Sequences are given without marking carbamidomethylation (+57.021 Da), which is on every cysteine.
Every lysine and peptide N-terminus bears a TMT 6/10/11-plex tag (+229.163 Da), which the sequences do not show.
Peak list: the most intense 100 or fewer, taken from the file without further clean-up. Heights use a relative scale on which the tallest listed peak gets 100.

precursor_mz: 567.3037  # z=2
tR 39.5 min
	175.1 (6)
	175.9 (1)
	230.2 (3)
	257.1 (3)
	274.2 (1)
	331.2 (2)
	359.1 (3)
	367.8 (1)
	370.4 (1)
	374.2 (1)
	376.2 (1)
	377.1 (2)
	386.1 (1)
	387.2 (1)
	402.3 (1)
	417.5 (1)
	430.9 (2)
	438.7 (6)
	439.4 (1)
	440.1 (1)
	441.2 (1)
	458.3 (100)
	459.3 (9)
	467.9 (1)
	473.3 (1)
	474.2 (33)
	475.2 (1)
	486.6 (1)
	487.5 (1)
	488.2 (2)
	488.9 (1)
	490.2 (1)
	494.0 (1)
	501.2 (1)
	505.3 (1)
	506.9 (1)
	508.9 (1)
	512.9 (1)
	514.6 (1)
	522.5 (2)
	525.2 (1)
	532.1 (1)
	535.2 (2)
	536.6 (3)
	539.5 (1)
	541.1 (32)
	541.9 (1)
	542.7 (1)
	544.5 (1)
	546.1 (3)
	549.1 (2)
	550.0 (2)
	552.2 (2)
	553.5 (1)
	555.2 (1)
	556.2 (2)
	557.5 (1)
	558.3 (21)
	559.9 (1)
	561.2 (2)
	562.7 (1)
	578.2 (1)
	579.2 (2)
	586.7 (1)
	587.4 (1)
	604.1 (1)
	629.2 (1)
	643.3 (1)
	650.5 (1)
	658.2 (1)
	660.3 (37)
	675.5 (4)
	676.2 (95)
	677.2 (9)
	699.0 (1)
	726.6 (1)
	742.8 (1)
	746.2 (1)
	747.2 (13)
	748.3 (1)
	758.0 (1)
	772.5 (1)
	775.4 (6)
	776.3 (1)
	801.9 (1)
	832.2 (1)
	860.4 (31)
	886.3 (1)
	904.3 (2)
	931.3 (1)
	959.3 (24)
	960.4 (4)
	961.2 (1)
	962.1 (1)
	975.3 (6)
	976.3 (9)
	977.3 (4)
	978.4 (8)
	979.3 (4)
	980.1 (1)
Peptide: EDSDALVR (very strong)
PTMs: only the fixed ones
Chemical formula: C44[13C]4H81N12[15N]O18
Calculated monoisotopic mass: 1132.5927 Da
Share of listed intensity explained: 73%
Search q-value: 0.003
Fragment ions:
mz,ion
175.1,y1
257.1,y2-NH3
331.2,a1
359.1,b1
458.3,y4
459.3,y4 isotope
474.2,b2
475.2,b2 isotope
558.3,precursor-H2O 2+
561.2,b3
660.3,y6
676.2,b4
677.2,b4 isotope
747.2,b5
748.3,b5 isotope
775.4,y7
776.3,y7 isotope
860.4,b6
959.3,b7
960.4,b7 isotope

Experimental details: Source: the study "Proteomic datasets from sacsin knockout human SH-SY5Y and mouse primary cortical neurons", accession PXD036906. The specimen is from Mus musculus. Digestion of the proteins employed trypsin. Which fragmentation method? CID. Expect fragment mass errors of up to 0.5 m/z.